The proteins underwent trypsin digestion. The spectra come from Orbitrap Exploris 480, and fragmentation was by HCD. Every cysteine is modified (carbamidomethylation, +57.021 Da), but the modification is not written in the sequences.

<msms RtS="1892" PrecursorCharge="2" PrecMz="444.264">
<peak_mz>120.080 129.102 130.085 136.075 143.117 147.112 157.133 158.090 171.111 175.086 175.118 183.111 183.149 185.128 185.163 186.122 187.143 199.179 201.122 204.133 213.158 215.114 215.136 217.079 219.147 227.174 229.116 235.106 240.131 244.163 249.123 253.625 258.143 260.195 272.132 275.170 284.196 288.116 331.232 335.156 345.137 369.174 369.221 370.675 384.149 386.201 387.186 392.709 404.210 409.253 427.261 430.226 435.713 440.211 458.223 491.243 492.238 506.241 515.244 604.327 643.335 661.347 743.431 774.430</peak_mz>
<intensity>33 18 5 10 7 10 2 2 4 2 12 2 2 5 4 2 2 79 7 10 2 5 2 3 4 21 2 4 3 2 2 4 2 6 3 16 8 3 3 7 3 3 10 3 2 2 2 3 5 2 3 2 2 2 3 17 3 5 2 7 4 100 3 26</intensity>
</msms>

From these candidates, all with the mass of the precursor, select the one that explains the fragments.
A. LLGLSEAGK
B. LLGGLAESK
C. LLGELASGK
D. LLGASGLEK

Option A, LLGLSEAGK. Ion types: b and y; matched: 10 for A, 6 for B, 7 for C and 6 for D.

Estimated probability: 0.99
Ion assignments:
- y1 +K, 147.112
- y2 +G, 204.133
- y3 +A, 275.170
- y4 +E, 404.210
- y5 +S, 491.243
- y6 +L, 604.327
- y7 +G, 661.347
- y8 +L, 774.430
- b2 +LL, 227.174
- b3 +G, 284.196
- y1-H2O, 129.102
- y1-NH3, 130.085
- y2-H2O, 186.122
- y3-NH3, 258.143
- y4-H2O, 386.201
- y4-NH3, 387.186
- y7-H2O, 643.335
- a2, 199.179
- internal LG-CO, 143.117
- internal LG, 171.111
- internal LS-H2O, 183.111
- internal LS, 201.122
- internal SE, 217.079
- internal SEA, 288.116
- internal SEAG, 345.137